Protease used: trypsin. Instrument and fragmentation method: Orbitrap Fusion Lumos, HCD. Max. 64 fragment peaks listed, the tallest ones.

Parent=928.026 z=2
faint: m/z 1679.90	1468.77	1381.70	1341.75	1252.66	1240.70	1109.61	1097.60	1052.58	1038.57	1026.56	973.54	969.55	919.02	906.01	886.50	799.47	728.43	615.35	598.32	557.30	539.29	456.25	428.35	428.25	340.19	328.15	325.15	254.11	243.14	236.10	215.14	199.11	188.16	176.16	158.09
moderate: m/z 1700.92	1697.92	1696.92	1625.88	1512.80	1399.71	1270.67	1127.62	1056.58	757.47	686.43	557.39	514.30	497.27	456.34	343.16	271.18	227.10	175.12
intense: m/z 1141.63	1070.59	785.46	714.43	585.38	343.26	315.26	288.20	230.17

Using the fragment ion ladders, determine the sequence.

Neutral precursor mass: 1854.037 Da, from m/z 928.026 at charge 2+.

The y ions, taken from the C-terminus, build up from water plus a proton (19.018):
y1 175.12: +156.10 = R
y2 288.20: +113.08 = L/I
y4 514.30: +226.10 = a gap (could be E + P, in either order)
y5 615.35: +101.05 = T
y6 728.43: +113.08 = L/I
y7 799.47: +71.04 = A
y8 886.50: +87.03 = S
y9 973.54: +87.04 = S
y10 1070.59: +97.05 = P
y11 1141.63: +71.04 = A
y12 1270.67: +129.04 = E
y13 1399.71: +129.04 = E
y14 1512.80: +113.09 = L/I
MH+ - last y ion: 342.24 = L/I with the terminal +229.16

b ladder (N-terminus first), start = proton (1.007):
b1 343.26: +342.25 = L/I with the terminal +229.16
b2 456.34: +113.08 = L/I
b3 585.38: +129.04 = E
b4 714.43: +129.05 = E
b5 785.46: +71.03 = A
b7 969.55: +184.09 = a gap (could be P + S, in either order)
b8 1056.58: +87.03 = S
b9 1127.62: +71.04 = A
b10 1240.70: +113.08 = L/I
b11 1341.75: +101.05 = T

So far the sequence reads (tmt)-LLEEAPSSALT[gap 226.10]LR, with masses in place of the unread parts. I and L are not distinguished.

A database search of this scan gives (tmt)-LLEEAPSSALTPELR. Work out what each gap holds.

226.10 = PE (calculated 226.095)
Peptide mass: 1854.030 Da (calculated).

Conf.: 99%
Ions assigned:
175.12	y1+ +R
288.20	y2+ +L
514.30	y4+ +PE
615.35	y5+ +T
728.43	y6+ +L
799.47	y7+ +A
886.50	y8+ +S
973.54	y9+ +S
1070.59	y10+ +P
1141.63	y11+ +A
1270.67	y12+ +E
1399.71	y13+ +E
1512.80	y14+ +L
343.26	b1+ +(tmt)-L
456.34	b2+ +L
585.38	b3+ +E
714.43	b4+ +E
785.46	b5+ +A
969.55	b7+ +PS
1056.58	b8+ +S
1127.62	b9+ +A
1240.70	b10+ +L
1341.75	b11+ +T
158.09	y1-NH3+
271.18	y2-NH3+
497.27	y4-NH3+
598.32	y5-NH3+
1052.58	y10-H2O+
1252.66	y12-H2O+
1381.70	y13-H2O+
1038.57	b8-H2O+
1109.61	b9-H2O+
315.26	a1+
428.35	a2+
557.39	a3+
686.43	a4+
757.47	a5+
919.02	precursor-H2O++
199.11	int TP
215.14	int LT
227.10	int PE
243.14	int LE
328.15	int TPE
340.19	int PEL
343.16	int APSS
456.25	int PSSAL
557.30	int PSSALT
230.17	intact tag